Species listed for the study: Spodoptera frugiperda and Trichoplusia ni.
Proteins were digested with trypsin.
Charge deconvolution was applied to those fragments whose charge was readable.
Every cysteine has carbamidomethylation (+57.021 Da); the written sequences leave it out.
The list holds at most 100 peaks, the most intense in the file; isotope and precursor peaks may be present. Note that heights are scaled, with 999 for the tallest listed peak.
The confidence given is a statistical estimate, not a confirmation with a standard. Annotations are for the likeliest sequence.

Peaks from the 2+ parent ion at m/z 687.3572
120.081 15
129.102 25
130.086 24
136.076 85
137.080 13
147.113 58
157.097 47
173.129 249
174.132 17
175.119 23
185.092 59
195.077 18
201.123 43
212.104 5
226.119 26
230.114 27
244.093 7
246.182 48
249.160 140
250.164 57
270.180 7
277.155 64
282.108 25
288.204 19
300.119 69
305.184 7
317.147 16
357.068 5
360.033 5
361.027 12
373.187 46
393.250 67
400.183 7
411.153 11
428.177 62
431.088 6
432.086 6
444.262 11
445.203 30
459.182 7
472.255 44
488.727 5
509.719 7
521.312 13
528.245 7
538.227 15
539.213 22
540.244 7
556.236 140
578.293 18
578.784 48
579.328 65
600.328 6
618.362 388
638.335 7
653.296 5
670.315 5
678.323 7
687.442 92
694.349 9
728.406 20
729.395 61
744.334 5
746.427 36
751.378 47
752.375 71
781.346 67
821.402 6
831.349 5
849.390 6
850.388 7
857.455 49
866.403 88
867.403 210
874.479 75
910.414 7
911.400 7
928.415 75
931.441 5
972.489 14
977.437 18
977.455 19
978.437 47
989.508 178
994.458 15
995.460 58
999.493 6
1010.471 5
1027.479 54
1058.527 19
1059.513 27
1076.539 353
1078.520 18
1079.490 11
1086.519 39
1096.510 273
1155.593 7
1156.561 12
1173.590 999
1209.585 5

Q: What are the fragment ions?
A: 1173.59 [y10], 618.36 [y5], 1076.54 [y9], 173.13 [a2], 989.51 [y8], 556.24 [internal PSDQQ], 874.48 [y7], 300.12 [internal PSD], 393.25 [y3], 428.18 [internal PSDQ], 729.40 [y6-NH3], 185.09 [internal PS], 147.11 [y1], 857.46 [y7-NH3], 578.78 [y10-NH3++], 246.18 [y2], 157.10 [internal PS-CO], 373.19 [internal PQF], 472.26 [internal PQFV], 201.12 [b2], 746.43 [y6], 1059.51 [y9-NH3], 226.12 [internal QP], 129.10 [y1-H2O], 282.11 [internal PSD-H2O], 130.09 [y1-NH3], 1058.53 [y9-H2O], 578.29 [y10-H2O++], 174.13 [a2 isotope], 120.08 [immonium F], 972.49 [y8-NH3], 521.31 [y4], 1156.56 [y10-NH3], 459.18 [internal SDQQ], 270.18 [a3], 244.09 [internal DQ], 1209.59 [b11-H2O]

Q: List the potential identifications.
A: {"SLPSDQQPQFVK": "confident"}

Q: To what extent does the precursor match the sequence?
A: Calculation gives m/z 687.3566, hence an error of +0.8 ppm.